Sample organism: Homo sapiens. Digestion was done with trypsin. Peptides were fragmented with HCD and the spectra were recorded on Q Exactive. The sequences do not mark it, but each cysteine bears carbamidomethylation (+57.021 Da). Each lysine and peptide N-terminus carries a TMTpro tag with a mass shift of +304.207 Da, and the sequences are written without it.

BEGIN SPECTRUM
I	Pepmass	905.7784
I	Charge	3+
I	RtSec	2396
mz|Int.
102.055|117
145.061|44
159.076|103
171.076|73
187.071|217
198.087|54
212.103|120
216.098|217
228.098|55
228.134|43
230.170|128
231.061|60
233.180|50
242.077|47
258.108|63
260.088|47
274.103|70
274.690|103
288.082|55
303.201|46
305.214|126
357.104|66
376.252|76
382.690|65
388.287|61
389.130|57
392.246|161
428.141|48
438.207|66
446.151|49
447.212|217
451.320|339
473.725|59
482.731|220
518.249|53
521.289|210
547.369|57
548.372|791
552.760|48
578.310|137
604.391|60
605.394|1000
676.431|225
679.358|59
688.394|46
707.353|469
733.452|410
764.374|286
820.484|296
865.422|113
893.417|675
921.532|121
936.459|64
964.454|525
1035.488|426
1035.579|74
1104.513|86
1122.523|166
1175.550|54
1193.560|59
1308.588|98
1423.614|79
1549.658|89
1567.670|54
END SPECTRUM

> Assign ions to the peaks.
451.32: y1 +K
548.37: y2 +P
274.69: y2 2+
605.39: y3 +G
303.20: y3 2+
676.43: y4 +A
733.45: y5 +G
820.48: y6 +S
921.53: y7 +T
1035.58: y8 +N
392.25: b1 +S
521.29: b2 +E
578.31: b3 +G
707.35: b4 +E
764.37: b5 +G
893.42: b6 +E
964.45: b7 +A
1035.49: b8 +A
1122.52: b9 +S
1193.56: b10 +A
1308.59: b11 +D
1423.61: b12 +D
1567.67: b14 +GS
1104.51: b9-H2O
1175.55: b10-H2O
1549.66: b14-H2O
679.36: a4
865.42: a6
936.46: a7
145.06: int. GS
159.08: int. AS
187.07: int. EG
198.09: int. NT-H2O
216.10: int. NT
228.13: int. LN
231.06: int. DD
242.08: int. DGS-H2O
258.11: int. GEA
260.09: int. DGS
274.10: int. SAD
288.08: int. DDG
389.13: int. SADD
102.06: Imm-E
305.21: whole tag

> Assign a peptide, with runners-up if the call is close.
SEGEGEAASADDGSLNTSGAGPK, confident

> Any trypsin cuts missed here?
The peptide contains none.

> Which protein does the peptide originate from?
BRISC and BRCA1-A complex member 1 (BABAM1, Q9NWV8), residues 49 to 71.

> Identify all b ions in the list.
b1, b2, b3, b4, b5, b6, b7, b8, b9, b10, b11, b12 and b14.